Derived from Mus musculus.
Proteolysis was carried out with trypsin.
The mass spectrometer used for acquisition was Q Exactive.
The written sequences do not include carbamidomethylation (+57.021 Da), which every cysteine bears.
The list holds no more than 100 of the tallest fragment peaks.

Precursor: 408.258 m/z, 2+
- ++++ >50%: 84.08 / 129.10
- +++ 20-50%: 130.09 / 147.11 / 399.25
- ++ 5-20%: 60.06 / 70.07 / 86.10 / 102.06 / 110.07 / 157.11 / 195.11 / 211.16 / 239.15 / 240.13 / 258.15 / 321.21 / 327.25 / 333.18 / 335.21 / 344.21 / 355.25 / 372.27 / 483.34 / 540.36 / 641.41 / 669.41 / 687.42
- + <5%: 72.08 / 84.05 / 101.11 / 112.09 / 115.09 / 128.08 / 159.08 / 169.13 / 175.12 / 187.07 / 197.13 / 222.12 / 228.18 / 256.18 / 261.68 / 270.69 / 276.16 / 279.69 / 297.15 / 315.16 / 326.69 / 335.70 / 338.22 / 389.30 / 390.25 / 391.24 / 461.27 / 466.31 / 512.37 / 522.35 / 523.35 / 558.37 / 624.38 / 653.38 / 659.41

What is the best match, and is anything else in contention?
1. RVVKGEK (confidence 99%)

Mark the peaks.
y(1)-H2O: 129.10
imm(K-NH3): 84.08
y(1): 147.11
parent-H2O++: 399.25
y(1)-NH3: 130.09
b(6): 669.41
b(4): 483.34
a(6): 641.41
b(3): 355.25
y(3): 333.18
y(2)-H2O: 258.15
a(3): 327.25
b(5): 540.36
b(6)++: 335.21
b(2)-NH3: 239.15
imm(E): 102.06
imm(V): 72.08
b(5)-H2O++: 261.68
imm(R-NH3): 112.09
imm(K): 101.11
b(5)-H2O: 522.35
imm(E-H2O): 84.05
y(2): 276.16
b(2): 256.18
b(4)-NH3: 466.31
y(3)-H2O: 315.16
b(5)++: 270.69
y(4): 461.27
a(2): 228.18
a(5): 512.37
y(6): 659.41
b(6)-NH3++: 326.69
b(3)-NH3: 338.22